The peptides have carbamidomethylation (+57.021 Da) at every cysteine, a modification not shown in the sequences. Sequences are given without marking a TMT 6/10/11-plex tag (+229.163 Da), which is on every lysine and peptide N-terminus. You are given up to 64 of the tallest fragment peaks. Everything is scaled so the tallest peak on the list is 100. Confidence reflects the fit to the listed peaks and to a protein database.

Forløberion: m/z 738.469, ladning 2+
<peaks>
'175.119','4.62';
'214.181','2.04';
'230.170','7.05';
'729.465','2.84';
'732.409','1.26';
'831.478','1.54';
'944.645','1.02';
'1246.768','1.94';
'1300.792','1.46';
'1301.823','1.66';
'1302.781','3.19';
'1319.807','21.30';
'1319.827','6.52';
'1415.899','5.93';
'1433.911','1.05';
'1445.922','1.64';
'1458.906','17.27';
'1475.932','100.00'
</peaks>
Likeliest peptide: GSSASLVLKR, probability 0.90
Mods: only the fixed ones
Theoretical neutral mass: 1474.9237 Da
Backbone bonds with an ion: 4 of 9
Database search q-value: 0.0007
Protein match: Solute carrier family 25 member 3 (SLC25A3, Q00325)
Organism: Homo sapiens
Neutral mass: 1474.923 Da
Peak identities: 175.12: y1, 944.65: y6, 732.41: b6, 831.48: b7, 1301.82: b9, 729.47: prec-H2O++, 1475.93: prec, 230.17: tag ion

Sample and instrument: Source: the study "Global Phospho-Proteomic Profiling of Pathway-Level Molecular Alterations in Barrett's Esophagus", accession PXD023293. The biological material was derived from Homo sapiens. The sample: material: esophageal biopsy; multiplexed: Barrett's esophagus, paired adjacent normal and non-Barrett's control biopsies. The protein sample was treated with trypsin for digestion. Spectra from Q Exactive HF-X. Fragments with a clear isotope pattern were recalculated as singly charged ions.